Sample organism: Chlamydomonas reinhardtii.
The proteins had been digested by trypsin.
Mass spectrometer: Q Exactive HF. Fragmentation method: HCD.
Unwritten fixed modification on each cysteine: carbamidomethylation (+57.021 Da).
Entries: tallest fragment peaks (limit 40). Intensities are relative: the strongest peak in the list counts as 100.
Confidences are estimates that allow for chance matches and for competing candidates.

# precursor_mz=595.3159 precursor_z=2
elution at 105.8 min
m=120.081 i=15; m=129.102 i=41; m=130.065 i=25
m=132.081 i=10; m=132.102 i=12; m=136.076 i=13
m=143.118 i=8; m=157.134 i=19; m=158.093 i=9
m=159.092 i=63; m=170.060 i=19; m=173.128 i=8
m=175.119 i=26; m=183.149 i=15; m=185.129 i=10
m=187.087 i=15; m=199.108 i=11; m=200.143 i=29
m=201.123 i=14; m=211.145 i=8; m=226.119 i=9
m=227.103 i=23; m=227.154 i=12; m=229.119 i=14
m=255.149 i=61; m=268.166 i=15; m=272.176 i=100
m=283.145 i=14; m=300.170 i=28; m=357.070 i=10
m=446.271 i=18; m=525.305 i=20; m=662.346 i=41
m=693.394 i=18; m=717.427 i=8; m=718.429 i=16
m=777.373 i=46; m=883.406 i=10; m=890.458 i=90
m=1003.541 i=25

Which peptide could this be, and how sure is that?
WLLDSESAIR
Confidence: 99%

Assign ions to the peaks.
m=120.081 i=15 ?; m=129.102 i=41 ?; m=130.065 i=25 ?
m=132.081 i=10 ?; m=132.102 i=12 ?; m=136.076 i=13 ?
m=143.118 i=8 ?; m=157.134 i=19 AI-CO internal; m=158.093 i=9 y1-NH3+
m=159.092 i=63 immonium W; m=170.060 i=19 ?; m=173.128 i=8 ?
m=175.119 i=26 y1+; m=183.149 i=15 ?; m=185.129 i=10 AI internal
m=187.087 i=15 ?; m=199.108 i=11 ?; m=200.143 i=29 ?
m=201.123 i=14 LD-CO internal; m=211.145 i=8 ?; m=226.119 i=9 ?
m=227.103 i=23 ?; m=227.154 i=12 ?; m=229.119 i=14 LD internal
m=255.149 i=61 ?; m=268.166 i=15 ?; m=272.176 i=100 a2+
m=283.145 i=14 ?; m=300.170 i=28 b2+; m=357.070 i=10 ?
m=446.271 i=18 y4+; m=525.305 i=20 ?; m=662.346 i=41 y6+
m=693.394 i=18 ?; m=717.427 i=8 ?; m=718.429 i=16 ?
m=777.373 i=46 y7+; m=883.406 i=10 ?; m=890.458 i=90 y8+
m=1003.541 i=25 y9+

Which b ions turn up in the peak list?
b2.

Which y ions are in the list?
y1, y4, y6, y7, y8 and y9.